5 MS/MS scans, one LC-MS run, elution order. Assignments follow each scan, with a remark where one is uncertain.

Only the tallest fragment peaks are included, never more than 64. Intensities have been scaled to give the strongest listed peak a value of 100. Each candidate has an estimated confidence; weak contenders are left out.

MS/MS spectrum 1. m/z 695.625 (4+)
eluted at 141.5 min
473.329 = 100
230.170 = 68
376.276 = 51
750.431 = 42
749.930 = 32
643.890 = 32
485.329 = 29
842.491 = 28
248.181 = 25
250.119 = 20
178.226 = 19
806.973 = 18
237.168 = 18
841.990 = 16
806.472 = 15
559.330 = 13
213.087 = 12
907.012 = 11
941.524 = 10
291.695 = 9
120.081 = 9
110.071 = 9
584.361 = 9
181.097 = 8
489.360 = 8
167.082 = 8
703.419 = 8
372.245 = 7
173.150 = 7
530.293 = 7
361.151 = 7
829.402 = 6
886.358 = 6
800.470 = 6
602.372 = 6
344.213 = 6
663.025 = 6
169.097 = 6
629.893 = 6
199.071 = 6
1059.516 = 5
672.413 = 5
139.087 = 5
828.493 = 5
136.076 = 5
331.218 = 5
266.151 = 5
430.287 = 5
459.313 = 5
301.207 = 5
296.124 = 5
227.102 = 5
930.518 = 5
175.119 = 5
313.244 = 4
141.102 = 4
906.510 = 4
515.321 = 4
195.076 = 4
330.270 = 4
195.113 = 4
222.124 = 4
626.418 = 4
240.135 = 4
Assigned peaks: {"y1 +K[+229.1629]": 376.276, "y2 +P": 473.329, "y2++": 237.168, "y3 +E": 602.372, "y4 +T": 703.419, "b1 +[+229.1629]-T": 331.218, "b2 +V": 430.287, "b3 +E": 559.330, "b4 +L": 672.413, "b5 +Q": 800.470, "b7++ +EK[+229.1629]": 643.890, "b9++ +PD": 749.930, "b10++ +L": 806.472, "b11++ +A": 841.990, "b12++ +E": 906.510, "y3-H2O": 584.361, "tag ion": 230.170, "b9++ iso1": 750.431, "b10++ iso1": 806.973, "b11++ iso1": 842.491, "b12++ iso1": 907.012}
Best match: [+229.1629]-TVELQEK[+229.1629]PDLAES[+79.9663]PTEPK[+229.1629] isolated at M+1
Match probability: 98%

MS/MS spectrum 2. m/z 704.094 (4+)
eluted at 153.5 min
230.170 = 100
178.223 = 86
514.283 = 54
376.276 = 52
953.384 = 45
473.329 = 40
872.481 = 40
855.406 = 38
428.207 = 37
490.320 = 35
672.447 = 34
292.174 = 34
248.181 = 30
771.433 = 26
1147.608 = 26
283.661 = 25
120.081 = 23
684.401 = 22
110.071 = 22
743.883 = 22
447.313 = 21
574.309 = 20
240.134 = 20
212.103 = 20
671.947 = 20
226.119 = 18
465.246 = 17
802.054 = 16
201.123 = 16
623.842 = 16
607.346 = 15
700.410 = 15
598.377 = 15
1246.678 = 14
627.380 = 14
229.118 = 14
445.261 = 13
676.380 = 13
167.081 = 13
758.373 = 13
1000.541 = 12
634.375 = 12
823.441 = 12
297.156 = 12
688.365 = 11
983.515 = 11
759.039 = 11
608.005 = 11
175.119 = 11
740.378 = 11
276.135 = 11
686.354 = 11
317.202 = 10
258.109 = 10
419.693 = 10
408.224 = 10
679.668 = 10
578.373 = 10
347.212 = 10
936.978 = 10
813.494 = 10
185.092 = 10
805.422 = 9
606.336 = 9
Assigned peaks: {"y1 +K[+229.1629]": 376.276, "y2 +N": 490.320, "y3 +H": 627.380, "y4 +G": 684.401, "y5 +S": 771.433, "y6 +T": 872.481, "y7 +Q": 1000.541, "y8 +F": 1147.608, "y8++": 574.309, "y9 +V": 1246.678, "y9++": 623.842, "y10++ +E": 688.365, "b1 +[+229.1629]-S": 317.202, "b2 +Q": 445.261, "b6": 953.384, "y7-NH3": 983.515, "y11-NH3++": 743.883, "b3-H3PO4": 514.283, "b5-H3PO4": 740.378, "b6-H3PO4": 855.406, "imm H": 110.071, "imm F": 120.081, "tag ion": 230.170}
Best match: [+229.1629]-SQS[+79.9663]PEDLSGVQEVFQTSGHNK[+229.1629] isolated at M+1
Match probability: 99%

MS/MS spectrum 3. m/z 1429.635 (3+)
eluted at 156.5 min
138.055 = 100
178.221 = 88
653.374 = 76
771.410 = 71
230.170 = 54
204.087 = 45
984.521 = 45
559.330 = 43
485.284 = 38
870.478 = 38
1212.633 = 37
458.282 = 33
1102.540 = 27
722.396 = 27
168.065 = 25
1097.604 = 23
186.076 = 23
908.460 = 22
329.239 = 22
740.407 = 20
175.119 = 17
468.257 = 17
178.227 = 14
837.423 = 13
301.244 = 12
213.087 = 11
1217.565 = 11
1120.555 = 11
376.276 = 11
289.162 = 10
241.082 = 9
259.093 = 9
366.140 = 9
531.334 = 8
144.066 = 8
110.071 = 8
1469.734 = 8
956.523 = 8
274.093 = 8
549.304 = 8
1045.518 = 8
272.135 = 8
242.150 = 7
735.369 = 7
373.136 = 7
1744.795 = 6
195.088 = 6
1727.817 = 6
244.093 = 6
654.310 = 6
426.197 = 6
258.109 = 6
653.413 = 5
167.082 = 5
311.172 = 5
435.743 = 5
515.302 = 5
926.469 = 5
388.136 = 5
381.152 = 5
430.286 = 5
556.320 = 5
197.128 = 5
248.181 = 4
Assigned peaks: {"y1 +R": 175.119, "y2 +N": 289.162, "y4 +PV": 485.284, "y5 +A": 556.320, "y6 +P": 653.374, "b1 +[+229.1629]-V": 329.239, "b2 +E": 458.282, "b3 +T": 559.330, "b5 +PD": 771.410, "b6 +V": 870.478, "b7 +N": 984.521, "b8 +L": 1097.604, "b9 +D": 1212.633, "b11 +QE": 1469.734, "b13 +EE": 1727.817, "y2-NH3": 272.135, "y4-NH3": 468.257, "y7-H3PO4": 722.396, "y8-H3PO4": 837.423, "y9-H3PO4": 908.460, "y10-H3PO4": 1045.518, "y11-H3PO4": 1102.540, "a1": 301.244, "a2": 430.286, "a3": 531.334, "a7": 956.523, "int GH": 195.088, "int PV": 197.128, "int PD": 213.087, "int EE-H2O": 241.082, "int IQ": 242.150, "int DQ": 244.093, "int QE": 258.109, "int EE": 259.093, "int PVN": 311.172, "int DQE": 373.136, "int GHAD": 381.152, "int EEE": 388.136, "int PDVN": 426.197, "int PDVNLD": 654.310, "imm H": 110.071, "tag ion": 230.170}
Best match: [+229.1629]-VETPDVNLDQEEEIQMETDEGQGGVNGHADS[+79.9663]PAPVNR isolated at M+1
Match probability: 90%
Other possibilities: [+229.1629]-VETPDVNLDQEEEIQMET[+79.9663]DEGQGGVN[+0.9840]GHADSPAPVNR (prob. 5%)

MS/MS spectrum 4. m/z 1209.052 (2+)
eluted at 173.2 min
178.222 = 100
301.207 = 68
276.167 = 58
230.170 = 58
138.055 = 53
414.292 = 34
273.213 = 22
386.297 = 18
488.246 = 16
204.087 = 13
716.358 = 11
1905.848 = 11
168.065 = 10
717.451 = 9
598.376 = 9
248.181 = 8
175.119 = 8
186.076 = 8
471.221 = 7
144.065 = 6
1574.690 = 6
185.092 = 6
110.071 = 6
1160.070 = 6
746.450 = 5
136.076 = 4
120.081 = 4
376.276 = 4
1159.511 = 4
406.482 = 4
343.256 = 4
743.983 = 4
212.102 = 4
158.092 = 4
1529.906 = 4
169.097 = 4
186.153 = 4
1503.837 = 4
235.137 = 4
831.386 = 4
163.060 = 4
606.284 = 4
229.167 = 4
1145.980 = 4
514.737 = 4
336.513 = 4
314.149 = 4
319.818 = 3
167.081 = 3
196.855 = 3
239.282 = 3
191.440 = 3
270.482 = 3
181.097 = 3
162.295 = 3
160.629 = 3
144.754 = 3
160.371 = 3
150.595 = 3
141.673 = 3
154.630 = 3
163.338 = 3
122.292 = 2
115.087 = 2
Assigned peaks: {"y1 +R": 175.119, "y2 +T": 276.167, "y4 +PD": 488.246, "y6 +VE": 716.358, "y7 +D": 831.386, "b1 +[+229.1629]-A": 301.207, "b2 +L": 414.292, "b4 +PS": 598.376, "y1-NH3": 158.092, "y4-NH3": 471.221, "y10-H3PO4": 1159.511, "a1": 273.213, "a2": 386.297, "imm F": 120.081, "tag ion": 230.170}
Best match: [+229.1629]-ALPSFPTSEC[+57.0215]VS[+79.9663]DVEPDTR isolated at M+1
Match probability: 70%
Other possibilities: [+229.1629]-ALPSFPTS[+79.9663]EC[+57.0215]VSDVEPDTR isolated at M+1 (prob. 15%); [+229.1629]-ALPSFPT[+79.9663]SEC[+57.0215]VSDVEPDTR isolated at M+1 (prob. 5%)
The fragments leave the site open.

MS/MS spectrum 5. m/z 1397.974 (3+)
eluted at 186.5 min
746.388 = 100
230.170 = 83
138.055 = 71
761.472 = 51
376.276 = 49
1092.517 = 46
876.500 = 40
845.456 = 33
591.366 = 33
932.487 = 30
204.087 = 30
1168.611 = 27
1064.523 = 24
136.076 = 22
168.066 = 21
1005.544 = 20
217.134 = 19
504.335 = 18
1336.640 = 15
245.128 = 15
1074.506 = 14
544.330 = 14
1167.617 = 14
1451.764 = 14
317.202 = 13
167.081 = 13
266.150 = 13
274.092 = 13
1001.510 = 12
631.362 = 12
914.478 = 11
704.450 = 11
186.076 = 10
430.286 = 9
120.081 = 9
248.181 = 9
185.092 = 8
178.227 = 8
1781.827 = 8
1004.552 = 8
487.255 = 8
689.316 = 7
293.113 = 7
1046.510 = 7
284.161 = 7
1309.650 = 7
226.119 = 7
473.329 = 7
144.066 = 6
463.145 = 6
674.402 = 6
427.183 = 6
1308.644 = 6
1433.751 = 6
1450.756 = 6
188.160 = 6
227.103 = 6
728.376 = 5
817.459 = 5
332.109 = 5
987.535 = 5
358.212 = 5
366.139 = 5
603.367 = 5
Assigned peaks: {"y1 +K[+229.1629]": 376.276, "y2 +Q": 504.335, "y3 +S": 591.366, "y4 +L": 704.450, "y5 +G": 761.472, "y6 +N[+0.9840]": 876.500, "y7 +E": 1005.544, "y8 +Y": 1168.611, "y11 +PSV": 1451.764, "b1 +[+229.1629]-S": 317.202, "b2 +L": 430.286, "b3 +N": 544.330, "b4 +S": 631.362, "b5 +D": 746.388, "b6 +V": 845.456, "b7 +S": 932.487, "b8 +C[+57.0215]": 1092.517, "b10 +PF": 1336.640, "y7-H2O": 987.535, "y11-H2O": 1433.751, "b5-H2O": 728.376, "b7-H2O": 914.478, "b8-H2O": 1074.506, "a4": 603.367, "a6": 817.459, "a8": 1064.523, "a10": 1308.644, "int PS-H2O": 167.081, "int PS": 185.092, "int PF-CO": 217.134, "int PF": 245.128, "int PSV-H2O": 266.150, "int PSV": 284.161, "int YE": 293.113, "int ESD": 332.109, "int PFL": 358.212, "int PFLE": 487.255, "int PFLESD": 689.316, "imm F": 120.081, "imm Y": 136.076, "tag ion": 230.170, "a10 iso1": 1309.650}
Best match: [+229.1629]-SLNSDVSC[+57.0215]PFLESDLAYS[+79.9663]DDDTPSVYEN[+0.9840]GLSQK[+229.1629]
Match probability: 90%

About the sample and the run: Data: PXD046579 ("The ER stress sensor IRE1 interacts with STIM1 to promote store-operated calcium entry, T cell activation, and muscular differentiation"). Organism of origin: Mus musculus. Lysis, trypsin digestion, TMT labelling, pooling, Fe-NTA phosphopeptide enrichment; nanoLC C18 180 min gradient on Orbitrap Fusion Lumos, DDA with HCD MS2 in Orbitrap. Experimental condition: strain: mouse embryonic fibroblasts; material: cells; medium: 25 mM glucose medium; extract: Fe-NTA phosphopeptide enrichment; mixed genotypes: IRE1 knockout and IRE1 knockout with IRE1-HA re-expression. Cleaved with trypsin. Spectra were acquired by HCD fragmentation; the instrument was Orbitrap Fusion Lumos.